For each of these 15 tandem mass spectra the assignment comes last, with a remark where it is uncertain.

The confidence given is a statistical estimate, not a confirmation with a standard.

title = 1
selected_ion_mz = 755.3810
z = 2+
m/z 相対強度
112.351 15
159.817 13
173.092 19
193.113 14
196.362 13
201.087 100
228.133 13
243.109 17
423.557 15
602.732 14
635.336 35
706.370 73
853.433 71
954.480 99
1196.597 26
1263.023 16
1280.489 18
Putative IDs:
1) EAINQTFAGTGSSVK [probable]
Fragment assignments: {"a2+": 173.092, "b2+": 201.087, "int(IN)": 228.133, "int(NQ)": 243.109, "y7+": 635.336, "y8+": 706.370, "y9+": 853.433, "y10+": 954.480, "y12+": 1196.597}

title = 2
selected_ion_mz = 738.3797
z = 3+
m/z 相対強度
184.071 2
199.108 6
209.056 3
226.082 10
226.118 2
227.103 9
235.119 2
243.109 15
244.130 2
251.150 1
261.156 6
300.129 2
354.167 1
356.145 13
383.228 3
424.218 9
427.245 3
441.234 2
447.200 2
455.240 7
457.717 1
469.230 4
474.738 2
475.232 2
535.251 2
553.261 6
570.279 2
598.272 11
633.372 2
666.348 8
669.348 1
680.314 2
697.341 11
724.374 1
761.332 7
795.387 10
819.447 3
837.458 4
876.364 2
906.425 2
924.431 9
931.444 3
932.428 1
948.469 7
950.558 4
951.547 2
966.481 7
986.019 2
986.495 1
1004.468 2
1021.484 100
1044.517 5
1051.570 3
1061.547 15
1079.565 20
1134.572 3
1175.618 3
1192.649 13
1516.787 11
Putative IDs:
1) NQGFIHPATLIPEELEYNK [secure]
Fragment assignments: {"int(PE-CO)": 199.108, "b2-NH3+": 226.082, "int(PE)": 227.103, "int(HP)": 235.119, "b2+": 243.109, "y2-NH3+": 244.130, "int(IH)": 251.150, "y2+": 261.156, "b3+": 300.129, "int(PEE)": 356.145, "int(PATL)": 383.228, "y3+": 424.218, "b4+": 447.200, "int(GFIH)": 455.240, "int(IPEE)": 469.230, "b9-H2O++": 474.738, "b9-NH3++": 475.232, "y4-H2O+": 535.251, "y4+": 553.261, "int(PEELE)": 598.272, "y5+": 666.348, "a6+": 669.348, "b6-NH3+": 680.314, "b6+": 697.341, "int(PEELEY)": 761.332, "y6+": 795.387, "y7-H2O+": 906.425, "y7+": 924.431, "b9-H2O+": 948.469, "b9+": 966.481, "y17++": 986.019, "y8-NH3+": 1004.468, "y8+": 1021.484, "a10+": 1051.570, "b10-H2O+": 1061.547, "b10+": 1079.565, "y9+": 1134.572, "b11-NH3+": 1175.618, "b11+": 1192.649, "y13+": 1516.787}

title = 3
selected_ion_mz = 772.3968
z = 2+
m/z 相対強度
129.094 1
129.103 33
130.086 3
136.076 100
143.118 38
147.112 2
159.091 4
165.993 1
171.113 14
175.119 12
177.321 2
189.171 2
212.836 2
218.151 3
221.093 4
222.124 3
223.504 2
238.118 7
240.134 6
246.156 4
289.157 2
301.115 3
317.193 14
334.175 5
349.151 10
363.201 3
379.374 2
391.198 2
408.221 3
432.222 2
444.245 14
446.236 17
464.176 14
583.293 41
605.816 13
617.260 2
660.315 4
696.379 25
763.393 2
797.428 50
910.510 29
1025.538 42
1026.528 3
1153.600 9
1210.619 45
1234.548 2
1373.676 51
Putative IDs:
1) GIYGQDLTLHEAAR [secure]
Fragment assignments: {"imm Y": 136.076, "a2+": 143.118, "b2+": 171.113, "y1+": 175.119, "int(YG)": 221.093, "y2+": 246.156, "int(GQD)": 301.115, "y3+": 317.193, "b3+": 334.175, "int(YGQ)": 349.151, "a4+": 363.201, "b4+": 391.198, "y4+": 446.236, "int(YGQD)": 464.176, "y5+": 583.293, "y11++": 605.816, "b6-NH3+": 617.260, "y6+": 696.379, "precursor-H2O++": 763.393, "y7+": 797.428, "y8+": 910.510, "y9+": 1025.538, "y10+": 1153.600, "y11+": 1210.619, "y12+": 1373.676}

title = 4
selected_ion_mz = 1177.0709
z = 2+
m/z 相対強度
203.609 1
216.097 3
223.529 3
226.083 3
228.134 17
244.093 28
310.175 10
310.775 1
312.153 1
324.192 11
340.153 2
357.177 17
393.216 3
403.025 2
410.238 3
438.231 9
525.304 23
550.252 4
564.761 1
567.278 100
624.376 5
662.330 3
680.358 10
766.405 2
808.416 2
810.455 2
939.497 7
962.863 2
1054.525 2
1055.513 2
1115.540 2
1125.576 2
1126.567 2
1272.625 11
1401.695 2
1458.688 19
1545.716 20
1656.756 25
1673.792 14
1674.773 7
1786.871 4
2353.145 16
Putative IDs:
1) (-17.03)-QVLNEIQSGEFADEWVSKYK [secure]
Fragment assignments: {"int(QS)": 216.097, "int(NE-H2O)": 226.083, "int(LN)": 228.134, "int(NE)": 244.093, "y2+": 310.175, "b3+": 324.192, "int(LNE)": 357.177, "a4+": 410.238, "b4+": 438.231, "y4+": 525.304, "b5-NH3+": 550.252, "b5+": 567.278, "y5+": 624.376, "b6+": 680.358, "b7+": 808.416, "y6+": 810.455, "y7+": 939.497, "y8+": 1054.525, "y9+": 1125.576, "y10+": 1272.625, "y11+": 1401.695, "y12+": 1458.688, "y13+": 1545.716, "y14-NH3+": 1656.756, "y14+": 1673.792, "y15+": 1786.871, "precursor+": 2353.145}

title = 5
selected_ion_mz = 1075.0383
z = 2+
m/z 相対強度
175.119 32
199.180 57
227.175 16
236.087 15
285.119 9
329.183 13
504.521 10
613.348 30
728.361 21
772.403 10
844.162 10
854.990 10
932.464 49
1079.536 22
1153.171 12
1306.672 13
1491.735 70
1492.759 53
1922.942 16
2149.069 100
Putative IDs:
1) IIGSASEGGANLFGFDYFKR [probable]
Fragment assignments: {"y1+": 175.119, "a2+": 199.180, "b2+": 227.175, "int(IGSA)": 329.183, "y4+": 613.348, "y5+": 728.361, "y7+": 932.464, "y8+": 1079.536, "y10+": 1306.672, "y13+": 1491.735, "precursor+": 2149.069}

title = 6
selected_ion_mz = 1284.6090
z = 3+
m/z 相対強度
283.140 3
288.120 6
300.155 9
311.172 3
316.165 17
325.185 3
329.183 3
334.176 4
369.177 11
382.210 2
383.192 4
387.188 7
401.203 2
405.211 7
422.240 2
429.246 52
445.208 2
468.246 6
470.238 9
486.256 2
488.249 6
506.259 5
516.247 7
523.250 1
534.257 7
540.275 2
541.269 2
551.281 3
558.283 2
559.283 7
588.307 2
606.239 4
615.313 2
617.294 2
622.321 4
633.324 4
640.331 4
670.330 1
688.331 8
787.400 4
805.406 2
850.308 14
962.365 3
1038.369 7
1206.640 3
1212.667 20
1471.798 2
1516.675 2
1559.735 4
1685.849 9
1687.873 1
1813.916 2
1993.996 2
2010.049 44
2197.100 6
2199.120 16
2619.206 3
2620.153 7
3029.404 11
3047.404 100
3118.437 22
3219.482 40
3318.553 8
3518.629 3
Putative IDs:
1) FSVAEVTAPETYDEDGMPVQGGLMDNRLGTLEPGQK [probable]
Fragment assignments: {"int(PGQ)": 283.140, "int(VAE)": 300.155, "b3-H2O+": 316.165, "int(PVQ)": 325.185, "b3+": 334.176, "int(PVQG)": 382.210, "int(SVAE)": 387.188, "int(AEVT)": 401.203, "b4+": 405.211, "y4+": 429.246, "a5+": 506.259, "b5-H2O+": 516.247, "b5+": 534.257, "y5-H2O+": 540.275, "y5+": 558.283, "int(PETYD)": 606.239, "b6-H2O+": 615.313, "b6+": 633.324, "b8-H2O+": 787.400, "b8+": 805.406, "y11+": 1212.667, "y29++": 1559.735, "y16+": 1685.849, "y17+": 1813.916, "y19+": 2010.049, "y28-H2O+": 3029.404, "y28+": 3047.404, "y29+": 3118.437, "y30+": 3219.482, "y31+": 3318.553, "y33+": 3518.629}

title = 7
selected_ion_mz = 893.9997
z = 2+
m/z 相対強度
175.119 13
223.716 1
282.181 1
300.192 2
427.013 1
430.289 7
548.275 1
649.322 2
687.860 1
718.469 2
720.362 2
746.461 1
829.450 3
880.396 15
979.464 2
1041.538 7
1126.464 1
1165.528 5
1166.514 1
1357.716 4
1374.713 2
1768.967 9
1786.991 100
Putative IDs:
1) VLSLPVHPGVGEGDVRR [probable]
Fragment assignments: {"y1+": 175.119, "b3-H2O+": 282.181, "b3+": 300.192, "y3+": 430.289, "y13++": 687.860, "b7+": 746.461, "y10+": 1041.538, "b14+": 1357.716, "y13+": 1374.713, "precursor+": 1786.991}

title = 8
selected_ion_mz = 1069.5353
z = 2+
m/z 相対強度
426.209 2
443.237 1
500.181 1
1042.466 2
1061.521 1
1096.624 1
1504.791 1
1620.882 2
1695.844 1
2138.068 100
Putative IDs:
1) (+42.01)-MQSEVPGRDAELGVALPNGR [uncertain]
Fragment assignments: {"y4-NH3+": 426.209, "y4+": 443.237, "b4-H2O+": 500.181, "b9+": 1042.466, "y11+": 1096.624, "y15-NH3+": 1504.791, "y16+": 1620.882, "b16+": 1695.844, "precursor+": 2138.068}

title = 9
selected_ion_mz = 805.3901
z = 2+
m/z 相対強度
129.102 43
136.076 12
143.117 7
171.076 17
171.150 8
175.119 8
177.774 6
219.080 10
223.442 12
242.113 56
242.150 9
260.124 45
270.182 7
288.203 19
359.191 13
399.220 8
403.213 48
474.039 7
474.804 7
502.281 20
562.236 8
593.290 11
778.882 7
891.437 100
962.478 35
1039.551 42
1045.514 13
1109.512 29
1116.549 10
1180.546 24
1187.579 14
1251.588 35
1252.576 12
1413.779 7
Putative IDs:
1) TSAVAAM(+15.99)APYEVPMR [secure]
Fragment assignments: {"imm Y": 136.076, "b2-H2O+": 171.076, "y1+": 175.119, "int(AM(+15.99))": 219.080, "b3-H2O+": 242.113, "int(AVA)": 242.150, "b3+": 260.124, "b4+": 359.191, "y3+": 403.213, "y4+": 502.281, "y7+": 891.437, "y8+": 962.478, "y9-CH4SO+": 1045.514, "y9+": 1109.512, "y10-CH4SO+": 1116.549, "y10+": 1180.546, "y11+": 1251.588}

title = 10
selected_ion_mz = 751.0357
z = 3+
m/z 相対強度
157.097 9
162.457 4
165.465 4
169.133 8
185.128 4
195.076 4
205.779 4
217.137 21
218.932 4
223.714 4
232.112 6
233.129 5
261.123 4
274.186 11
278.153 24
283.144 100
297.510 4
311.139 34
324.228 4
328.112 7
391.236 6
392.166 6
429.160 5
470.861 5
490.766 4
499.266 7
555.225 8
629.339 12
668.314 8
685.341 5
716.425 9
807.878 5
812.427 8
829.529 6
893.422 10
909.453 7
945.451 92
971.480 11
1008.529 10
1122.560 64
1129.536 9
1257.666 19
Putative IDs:
1) FYEALREVNPSPYMYLMK [probable]
Fragment assignments: {"int(AL)": 185.128, "y2-NH3+": 261.123, "y2+": 278.153, "a2+": 283.144, "b2+": 311.139, "y3+": 391.236, "int(PYM)": 392.166, "int(PYMY)": 555.225, "y5-NH3+": 668.314, "y5+": 685.341, "b7+": 909.453, "y7+": 945.451, "b8+": 1008.529, "b9+": 1122.560, "y9+": 1129.536}

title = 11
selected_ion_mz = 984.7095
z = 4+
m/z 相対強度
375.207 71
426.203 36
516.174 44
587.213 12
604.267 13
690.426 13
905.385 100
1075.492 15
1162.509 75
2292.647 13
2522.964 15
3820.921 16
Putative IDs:
1) VYYVNMGGSPAYGFHIHGTIFDAYLSGIWDNDPMK [uncertain]
Fragment assignments: {"y3+": 375.207, "b3+": 426.203, "y5+": 604.267, "y7+": 905.385, "y9+": 1075.492, "y10+": 1162.509}

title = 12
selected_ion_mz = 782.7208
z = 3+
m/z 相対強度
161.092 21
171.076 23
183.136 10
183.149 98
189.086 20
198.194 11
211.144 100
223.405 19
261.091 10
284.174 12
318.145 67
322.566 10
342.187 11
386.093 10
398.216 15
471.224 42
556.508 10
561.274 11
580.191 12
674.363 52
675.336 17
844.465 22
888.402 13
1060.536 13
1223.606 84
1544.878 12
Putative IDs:
1) STFPLMEFGIYTDGILYNHK [probable]
Fragment assignments: {"a2+": 161.092, "b2-H2O+": 171.076, "int(PL-CO)": 183.149, "b2+": 189.086, "int(PL)": 211.144, "int(ME)": 261.091, "y2+": 284.174, "b3-H2O+": 318.145, "int(PLM)": 342.187, "y3+": 398.216, "int(PLME)": 471.224, "y4+": 561.274, "y5+": 674.363, "y7+": 844.465, "y9+": 1060.536, "y10+": 1223.606}

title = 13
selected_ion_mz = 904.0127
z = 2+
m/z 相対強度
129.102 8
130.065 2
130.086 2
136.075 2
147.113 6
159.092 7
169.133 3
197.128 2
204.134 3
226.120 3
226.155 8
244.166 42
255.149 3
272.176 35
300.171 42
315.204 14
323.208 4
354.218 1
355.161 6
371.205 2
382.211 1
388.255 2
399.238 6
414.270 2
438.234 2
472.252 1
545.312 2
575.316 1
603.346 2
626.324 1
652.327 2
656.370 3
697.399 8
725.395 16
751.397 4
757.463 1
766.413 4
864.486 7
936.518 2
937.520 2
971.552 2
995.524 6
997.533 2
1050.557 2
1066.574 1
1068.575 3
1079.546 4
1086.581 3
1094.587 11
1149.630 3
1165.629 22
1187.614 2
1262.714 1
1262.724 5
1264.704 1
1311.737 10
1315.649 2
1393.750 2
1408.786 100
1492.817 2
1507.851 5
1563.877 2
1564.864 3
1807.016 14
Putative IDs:
1) WIVPPKDVDVIMVAPK [secure]
Fragment assignments: {"y1-H2O+": 129.102, "y1-NH3+": 130.086, "y1+": 147.113, "imm W": 159.092, "int(VP-CO)": 169.133, "int(VP)": 197.128, "y2-H2O+": 226.155, "y2+": 244.166, "a2+": 272.176, "b2+": 300.171, "y3+": 315.204, "int(PPK)": 323.208, "b3+": 399.238, "y4+": 414.270, "int(PPKD)": 438.234, "y5+": 545.312, "b10++": 575.316, "int(PPKDVD)": 652.327, "y12++": 656.370, "y7+": 757.463, "y9+": 971.552, "b9+": 1050.557, "y10-H2O+": 1068.575, "y10+": 1086.581, "b10+": 1149.630, "b11+": 1262.714, "y12+": 1311.737, "b12+": 1393.750, "y13+": 1408.786, "b13+": 1492.817, "y14+": 1507.851, "precursor+": 1807.016}

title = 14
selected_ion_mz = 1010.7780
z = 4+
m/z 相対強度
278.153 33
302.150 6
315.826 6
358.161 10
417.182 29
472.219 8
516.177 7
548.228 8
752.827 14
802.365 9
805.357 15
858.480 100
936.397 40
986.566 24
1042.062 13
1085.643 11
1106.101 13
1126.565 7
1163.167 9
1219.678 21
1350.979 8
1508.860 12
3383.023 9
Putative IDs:
1) MGLDMKEMPNVEEVIIKTDTKEFYLVKPQIIEMK [probable]
Fragment assignments: {"y2+": 278.153, "b3+": 302.150, "int(VEE)": 358.161, "b4+": 417.182, "b5+": 548.228, "b13++": 752.827, "b14++": 802.365, "b7+": 805.357, "y7+": 858.480, "b8+": 936.397, "y8+": 986.566, "y17++": 1042.062, "y9+": 1085.643, "y18++": 1106.101, "y12+": 1508.860}

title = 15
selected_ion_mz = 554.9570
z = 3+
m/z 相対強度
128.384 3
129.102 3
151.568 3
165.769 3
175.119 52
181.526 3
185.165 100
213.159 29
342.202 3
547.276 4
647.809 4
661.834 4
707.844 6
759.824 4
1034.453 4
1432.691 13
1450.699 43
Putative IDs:
1) LVEIDEGARDFSRR [probable]
Fragment assignments: {"y1+": 175.119, "a2+": 185.165, "b2+": 213.159, "b3+": 342.202, "y9++": 547.276, "y12-H2O+": 1432.691, "y12+": 1450.699}

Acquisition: Organism(s): Nitrososphaera viennensis EN76. The peptides result from digestion with trypsin. These spectra were measured on Q Exactive Plus. Peaks come from MaxQuant's processed lists, in which most multiply charged fragments are given as 1+.